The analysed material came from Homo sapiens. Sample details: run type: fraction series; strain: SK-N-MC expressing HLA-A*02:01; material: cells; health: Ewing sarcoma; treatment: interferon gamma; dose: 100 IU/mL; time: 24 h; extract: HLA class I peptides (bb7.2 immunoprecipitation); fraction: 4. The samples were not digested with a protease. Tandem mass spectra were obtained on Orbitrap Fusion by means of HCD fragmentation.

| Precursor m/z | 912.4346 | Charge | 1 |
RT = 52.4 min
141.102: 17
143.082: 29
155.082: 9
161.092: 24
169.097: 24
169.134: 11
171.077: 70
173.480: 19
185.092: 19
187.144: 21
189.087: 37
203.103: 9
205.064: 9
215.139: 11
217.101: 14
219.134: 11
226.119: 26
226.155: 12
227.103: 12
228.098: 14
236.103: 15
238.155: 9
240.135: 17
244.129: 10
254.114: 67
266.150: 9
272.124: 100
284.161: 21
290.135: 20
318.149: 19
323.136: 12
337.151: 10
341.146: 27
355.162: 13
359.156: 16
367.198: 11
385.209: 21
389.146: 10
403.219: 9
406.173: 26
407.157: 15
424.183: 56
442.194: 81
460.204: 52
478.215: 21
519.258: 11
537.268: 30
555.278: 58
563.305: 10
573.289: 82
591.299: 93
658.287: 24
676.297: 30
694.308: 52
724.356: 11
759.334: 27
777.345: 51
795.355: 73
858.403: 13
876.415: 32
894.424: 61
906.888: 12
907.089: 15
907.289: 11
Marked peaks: [(219.13, "y2"), (724.36, "y7"), (189.09, "b2"), (290.14, "b3"), (478.22, "b5"), (591.30, "b6"), (694.31, "b7"), (795.36, "b8"), (359.16, "b4-H2O"), (460.20, "b5-H2O"), (573.29, "b6-H2O"), (676.30, "b7-H2O"), (777.35, "b8-H2O"), (161.09, "a2"), (563.31, "a6"), (894.42, "precursor-H2O"), (318.15, "internal-TIC"), (403.22, "internal-TSTI")]
Top candidate: STTSTICTV [0.99]
Calculated mass: 911.4270 Da
Error: +0.4 ppm
Bond coverage: 6 of 8
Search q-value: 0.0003
Species: Homo sapiens
Residues whose order the peaks leave open: S1-T2, S4-T5